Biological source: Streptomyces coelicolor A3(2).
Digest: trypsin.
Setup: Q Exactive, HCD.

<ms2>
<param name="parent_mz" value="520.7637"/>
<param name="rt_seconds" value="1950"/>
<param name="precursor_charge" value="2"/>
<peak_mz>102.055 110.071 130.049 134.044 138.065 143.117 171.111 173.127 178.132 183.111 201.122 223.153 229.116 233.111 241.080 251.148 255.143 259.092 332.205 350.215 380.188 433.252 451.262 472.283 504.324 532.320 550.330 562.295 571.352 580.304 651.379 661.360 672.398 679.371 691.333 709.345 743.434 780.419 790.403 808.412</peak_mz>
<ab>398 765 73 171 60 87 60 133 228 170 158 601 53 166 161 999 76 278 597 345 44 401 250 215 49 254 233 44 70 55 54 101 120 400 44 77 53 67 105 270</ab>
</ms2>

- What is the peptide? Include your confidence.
  HLVTVEEVD
Confidence: 0.99
Could also be: none close

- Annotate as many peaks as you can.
  immonium E (102.055), immonium H (110.071), y(1) (134.044), internal VT-CO (173.127), internal VT-H2O (183.111), internal VT (201.122), a(2) (223.153), internal VE (229.116), y(2) (233.111), internal EE-H2O (241.080), b(2) (251.148), internal EE (259.092), b(3)-H2O (332.205), b(3) (350.215), b(4)-H2O (433.252), b(4) (451.262), b(5)-H2O (532.320), b(5) (550.330), a(6) (651.379), b(6)-H2O (661.360), b(6) (679.371), a(7) (780.419), b(7)-H2O (790.403), b(7) (808.412)

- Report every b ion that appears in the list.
  b2, b3, b4, b5, b6 and b7.

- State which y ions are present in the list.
  y1 and y2.